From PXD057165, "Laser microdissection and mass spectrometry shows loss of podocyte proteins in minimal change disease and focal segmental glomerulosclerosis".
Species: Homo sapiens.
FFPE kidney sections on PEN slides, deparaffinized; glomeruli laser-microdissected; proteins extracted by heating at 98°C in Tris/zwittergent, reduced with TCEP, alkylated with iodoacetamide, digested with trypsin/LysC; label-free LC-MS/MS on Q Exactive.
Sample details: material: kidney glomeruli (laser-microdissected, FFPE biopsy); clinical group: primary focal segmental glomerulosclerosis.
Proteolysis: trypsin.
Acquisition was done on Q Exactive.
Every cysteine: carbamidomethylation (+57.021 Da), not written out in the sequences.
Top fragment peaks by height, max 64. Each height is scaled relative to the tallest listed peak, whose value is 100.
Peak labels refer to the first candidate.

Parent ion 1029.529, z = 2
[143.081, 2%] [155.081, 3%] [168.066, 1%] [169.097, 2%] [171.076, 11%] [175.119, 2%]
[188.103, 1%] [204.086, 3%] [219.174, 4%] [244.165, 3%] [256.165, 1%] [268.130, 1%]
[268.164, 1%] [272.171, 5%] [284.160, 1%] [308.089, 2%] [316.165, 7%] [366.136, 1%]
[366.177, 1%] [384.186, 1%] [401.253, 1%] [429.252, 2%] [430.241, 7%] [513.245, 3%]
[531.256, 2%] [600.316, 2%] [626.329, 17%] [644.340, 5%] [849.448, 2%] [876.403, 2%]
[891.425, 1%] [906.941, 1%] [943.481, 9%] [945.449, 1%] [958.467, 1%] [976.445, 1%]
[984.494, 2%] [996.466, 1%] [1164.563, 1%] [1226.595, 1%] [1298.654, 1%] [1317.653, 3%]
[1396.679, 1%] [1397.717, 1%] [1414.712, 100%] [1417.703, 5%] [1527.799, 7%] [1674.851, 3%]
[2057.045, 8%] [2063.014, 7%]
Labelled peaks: int. PA (169.10) | y1 (175.12) | a3 (188.10) | y3-NH3 (316.17) | b5-H2O (366.18) | b5 (384.19) | int. PAFL (429.25) | y4 (430.24) | b6-H2O (513.25) | b6 (531.26) | b7-H2O (626.33) | b7 (644.34) | y9 (943.48) | y13 (1317.65) | y14 (1414.71) | y15 (1527.80) | y16 (1674.85)
Matches:
1. GGTPAFLPSSLSPQ[Deamidated]SSLPASR (prob. 85%)
2. another sequence or form (prob. 15%)
Modifications: deamidation on Q14
Elemental formula: C90H144N24O31
Monoisotopic mass: 2057.0429 Da
Intensity explained: 67%
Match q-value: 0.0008
Protein: PDZ and LIM domain protein 2 (PDLIM2, Q96JY6)
Location: 255-275
Organism: Homo sapiens